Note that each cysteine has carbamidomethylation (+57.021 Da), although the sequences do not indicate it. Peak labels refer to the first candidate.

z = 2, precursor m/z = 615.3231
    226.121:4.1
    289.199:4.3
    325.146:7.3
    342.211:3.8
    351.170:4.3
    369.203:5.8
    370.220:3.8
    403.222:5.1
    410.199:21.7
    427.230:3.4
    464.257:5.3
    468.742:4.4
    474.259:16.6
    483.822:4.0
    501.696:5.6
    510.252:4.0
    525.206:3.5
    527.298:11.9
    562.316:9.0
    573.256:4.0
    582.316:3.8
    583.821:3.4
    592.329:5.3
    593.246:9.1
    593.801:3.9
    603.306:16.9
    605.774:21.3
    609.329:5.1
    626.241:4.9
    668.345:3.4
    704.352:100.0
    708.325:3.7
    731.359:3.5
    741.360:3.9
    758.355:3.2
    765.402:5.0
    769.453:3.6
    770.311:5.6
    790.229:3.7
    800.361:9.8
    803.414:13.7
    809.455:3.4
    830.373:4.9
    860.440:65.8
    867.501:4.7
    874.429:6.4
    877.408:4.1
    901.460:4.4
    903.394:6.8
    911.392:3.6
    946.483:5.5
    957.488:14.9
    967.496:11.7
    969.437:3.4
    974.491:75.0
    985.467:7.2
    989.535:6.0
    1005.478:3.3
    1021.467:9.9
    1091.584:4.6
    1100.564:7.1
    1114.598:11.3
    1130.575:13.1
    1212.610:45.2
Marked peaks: 403.222 y_3 +DLR | 474.259 y_4 +A | 603.306 y_5 +E | 704.352 y_6 +T | 803.414 y_7 +V | 860.440 y_8 +G | 974.491 y_9 +N | 1130.575 y_11 +GV | 427.230 b_5 | 410.199 b_5-NH3 | 609.329 b_7-H2O
Best hit: VGVNGVTEADLR
Probability correct: 0.99
Chemical formula: C51H88N16O19 | Calculated mass: 1228.6412 Da | Explained intensity: 49% | Bond coverage: 8 of 11 | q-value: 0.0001 | Protein match: Ribosomal protein L16 (PDIGIT_LOCUS12309, A0A9W4UQA0) | Position in protein: 208-219 | Residues the ladder does not order: G2-V3, D10-R12

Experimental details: The sample was taken from Periconia digitata. Experimental condition: strain: Y3 (CNCM I-4278); material: mycelium. Proteolysis: trypsin. Instrument of acquisition: timsTOF Pro.